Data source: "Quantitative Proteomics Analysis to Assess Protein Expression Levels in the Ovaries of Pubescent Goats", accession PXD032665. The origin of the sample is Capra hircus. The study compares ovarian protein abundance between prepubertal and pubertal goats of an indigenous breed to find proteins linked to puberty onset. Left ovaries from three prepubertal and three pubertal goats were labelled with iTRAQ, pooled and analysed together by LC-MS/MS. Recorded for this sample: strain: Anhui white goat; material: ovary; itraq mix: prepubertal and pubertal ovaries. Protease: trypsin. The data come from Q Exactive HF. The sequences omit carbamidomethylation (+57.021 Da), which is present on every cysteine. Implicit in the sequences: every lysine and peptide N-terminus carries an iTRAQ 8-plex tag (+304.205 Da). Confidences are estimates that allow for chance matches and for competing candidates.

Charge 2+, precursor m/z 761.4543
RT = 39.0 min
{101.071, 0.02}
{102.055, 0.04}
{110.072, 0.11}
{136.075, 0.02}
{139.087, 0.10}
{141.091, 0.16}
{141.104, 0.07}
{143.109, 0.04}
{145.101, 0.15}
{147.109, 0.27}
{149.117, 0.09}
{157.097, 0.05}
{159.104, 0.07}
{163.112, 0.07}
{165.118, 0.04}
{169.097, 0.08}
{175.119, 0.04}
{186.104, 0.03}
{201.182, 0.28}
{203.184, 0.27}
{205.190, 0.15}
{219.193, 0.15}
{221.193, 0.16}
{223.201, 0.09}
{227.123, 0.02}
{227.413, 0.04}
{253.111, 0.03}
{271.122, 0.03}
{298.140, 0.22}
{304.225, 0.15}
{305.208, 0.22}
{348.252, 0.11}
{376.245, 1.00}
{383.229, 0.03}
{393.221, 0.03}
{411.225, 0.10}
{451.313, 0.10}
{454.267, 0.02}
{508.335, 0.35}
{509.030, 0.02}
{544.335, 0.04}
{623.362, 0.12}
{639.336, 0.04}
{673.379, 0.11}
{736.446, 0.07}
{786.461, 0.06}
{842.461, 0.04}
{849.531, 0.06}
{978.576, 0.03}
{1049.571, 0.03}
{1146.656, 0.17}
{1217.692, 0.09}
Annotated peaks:
* 451.31 = y1
* 508.34 = y2
* 623.36 = y3
* 736.45 = y4
* 849.53 = y5
* 978.58 = y6
* 1146.66 = y8
* 376.25 = b1
* 544.34 = b3
* 673.38 = b4
* 786.46 = b5
* 348.25 = a1
* 298.14 = internal PAE
* 102.06 = Imm-E
* 305.21 = intact tag
Possible peptides:
- APAEILN[Deamidated]GK (99%)
Elemental formula: C54[13C]14H116N16[15N]2O20
Calculated mass: 1520.9024 Da
Precursor error: -5.5 ppm
Share of listed intensity explained: 46%
Source protein: C-1-tetrahydrofolate synthase, cytoplasmic (MTHFD1, A0A452DNI3)
Taxon: Capra hircus
Measured neutral mass: 1520.894 Da